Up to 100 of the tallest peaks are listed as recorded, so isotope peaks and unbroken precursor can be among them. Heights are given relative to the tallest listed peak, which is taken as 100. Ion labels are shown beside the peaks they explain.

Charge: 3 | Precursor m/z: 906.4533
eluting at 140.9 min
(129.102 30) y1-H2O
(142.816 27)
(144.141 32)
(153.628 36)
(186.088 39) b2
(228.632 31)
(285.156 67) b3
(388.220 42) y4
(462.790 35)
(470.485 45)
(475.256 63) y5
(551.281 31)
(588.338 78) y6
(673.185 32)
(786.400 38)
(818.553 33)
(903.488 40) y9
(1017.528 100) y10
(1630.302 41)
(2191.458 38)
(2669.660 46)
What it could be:
1. NAVEAGVNVSLETGM[Oxidation]LVNSEVISGPSK, probability 90%
Elemental formula: C114H193N31O43S; Precursor mass error: -7.7 ppm; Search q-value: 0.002; Observed mass: 2716.338 Da; Stretches of unproven order: N1-A2, E4-V17, S19-V21, G24-K27

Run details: Sample details: organism: Clostridium kluyveri-dominated enrichment culture; material: cell pellet; medium: mineral medium. Digestion protease: trypsin. Note that the data were acquired on Q Exactive with HCD fragmentation.